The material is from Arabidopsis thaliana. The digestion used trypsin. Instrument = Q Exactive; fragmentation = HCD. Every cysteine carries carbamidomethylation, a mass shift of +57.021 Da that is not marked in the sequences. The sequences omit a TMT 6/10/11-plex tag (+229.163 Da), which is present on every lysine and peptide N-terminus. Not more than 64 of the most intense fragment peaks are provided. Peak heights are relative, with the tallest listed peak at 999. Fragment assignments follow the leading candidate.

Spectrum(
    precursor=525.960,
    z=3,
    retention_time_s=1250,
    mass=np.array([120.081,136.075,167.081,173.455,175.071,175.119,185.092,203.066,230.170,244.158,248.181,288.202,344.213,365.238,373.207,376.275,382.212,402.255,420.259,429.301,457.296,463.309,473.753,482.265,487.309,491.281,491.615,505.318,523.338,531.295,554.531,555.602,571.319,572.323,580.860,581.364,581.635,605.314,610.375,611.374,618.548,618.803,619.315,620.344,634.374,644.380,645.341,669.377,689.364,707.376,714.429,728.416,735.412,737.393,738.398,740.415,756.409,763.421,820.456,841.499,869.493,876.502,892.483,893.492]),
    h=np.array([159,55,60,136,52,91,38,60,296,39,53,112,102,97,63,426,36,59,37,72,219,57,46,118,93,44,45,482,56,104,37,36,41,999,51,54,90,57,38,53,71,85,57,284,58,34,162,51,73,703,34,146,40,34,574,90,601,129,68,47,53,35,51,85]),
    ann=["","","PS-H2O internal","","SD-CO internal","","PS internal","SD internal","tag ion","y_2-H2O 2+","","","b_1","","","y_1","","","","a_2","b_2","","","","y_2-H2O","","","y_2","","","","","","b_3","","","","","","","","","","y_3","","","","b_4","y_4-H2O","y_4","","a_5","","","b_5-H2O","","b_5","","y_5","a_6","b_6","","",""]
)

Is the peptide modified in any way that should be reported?
None.

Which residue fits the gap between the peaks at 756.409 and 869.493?
Peak-to-peak difference 113.084; matches leucine or isoleucine (L/I), residue mass 113.084.

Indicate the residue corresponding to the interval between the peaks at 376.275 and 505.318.
The spacing of 129.043 matches glutamate (E), whose residue mass is 129.043.

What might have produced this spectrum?
  NLDPSISDEK - confident, 99%

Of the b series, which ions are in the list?
b1, b2, b3, b4, b5 and b6.

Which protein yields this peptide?
Polyadenylate-binding protein 2 (PAB2, P42731), residues 324 to 333.

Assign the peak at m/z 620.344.
m/z 620.344 is identified as y_3, representing the last 3 residues (DEK), charge 1+.

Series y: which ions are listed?
y1, y2, y3, y4 and y5.